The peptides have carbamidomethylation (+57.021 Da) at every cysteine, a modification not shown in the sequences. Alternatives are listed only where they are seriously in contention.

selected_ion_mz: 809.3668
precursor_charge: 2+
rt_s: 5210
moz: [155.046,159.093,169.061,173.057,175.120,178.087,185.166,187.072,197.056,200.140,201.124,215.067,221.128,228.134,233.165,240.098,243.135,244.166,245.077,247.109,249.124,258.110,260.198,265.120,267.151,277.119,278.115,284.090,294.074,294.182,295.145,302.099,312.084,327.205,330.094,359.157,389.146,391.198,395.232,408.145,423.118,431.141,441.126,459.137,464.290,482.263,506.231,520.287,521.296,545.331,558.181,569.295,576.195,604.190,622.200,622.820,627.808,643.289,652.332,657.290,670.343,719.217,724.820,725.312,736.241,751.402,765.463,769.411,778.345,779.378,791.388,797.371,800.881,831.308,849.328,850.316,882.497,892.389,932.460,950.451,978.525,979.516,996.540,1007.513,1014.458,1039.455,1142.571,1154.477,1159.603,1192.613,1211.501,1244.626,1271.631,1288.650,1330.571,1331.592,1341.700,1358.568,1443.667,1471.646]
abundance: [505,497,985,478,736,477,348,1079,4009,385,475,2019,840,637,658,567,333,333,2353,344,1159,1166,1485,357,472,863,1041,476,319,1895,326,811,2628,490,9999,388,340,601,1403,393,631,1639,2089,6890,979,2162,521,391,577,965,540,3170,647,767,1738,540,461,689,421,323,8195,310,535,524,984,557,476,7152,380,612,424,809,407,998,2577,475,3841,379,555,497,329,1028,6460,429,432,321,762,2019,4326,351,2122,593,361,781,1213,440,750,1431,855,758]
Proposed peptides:
1) [+42.0106]-DGDEYNLVTSSTFK (prob. 85%)
2) something else (prob. 15%)
Chemical formula: C70H104N16O28 | Mass error: -1.0 ppm | Explained intensity: 71% | Bond coverage: 11 of 13
Assigned peaks: 173.057 is int GD, 187.072 is a2, 197.056 is b2-H2O, 200.140 is int NL-CO, 201.124 is int VT, 215.067 is b2, 221.128 is int TF-CO, 228.134 is int NL, 245.077 is int DE, 249.124 is int TF, 278.115 is int YN, 294.182 is y2, 302.099 is a3, 312.084 is b3-H2O, 327.205 is int NLV, 330.094 is b3, 391.198 is int YNL, 395.232 is y3, 408.145 is int DEY, 431.141 is a4, 441.126 is b4-H2O, 459.137 is b4, 482.263 is y4, 569.295 is y5, 604.190 is b5-H2O, 622.200 is b5, 652.332 is y6-H2O, 670.343 is y6, 719.217 is b6-NH3, 736.241 is b6, 751.402 is y7-H2O, 769.411 is y7, 849.328 is b7, 882.497 is y8, 978.525 is y9-H2O, 979.516 is y9-NH3, 996.540 is y9, 1142.571 is y10-NH3, 1159.603 is y10, 1271.631 is y11-NH3, 1288.650 is y11, 1443.667 is y13-NH3

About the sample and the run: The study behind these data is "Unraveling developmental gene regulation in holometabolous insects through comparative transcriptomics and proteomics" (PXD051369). Sample species: Bombyx mori. Experimental condition: material: whole animal; time: pupa, day 3 post-pupation; stage: pupa. The digestion used trypsin. Fragmentation was carried out by HCD, with Orbitrap Exploris 480 as the instrument.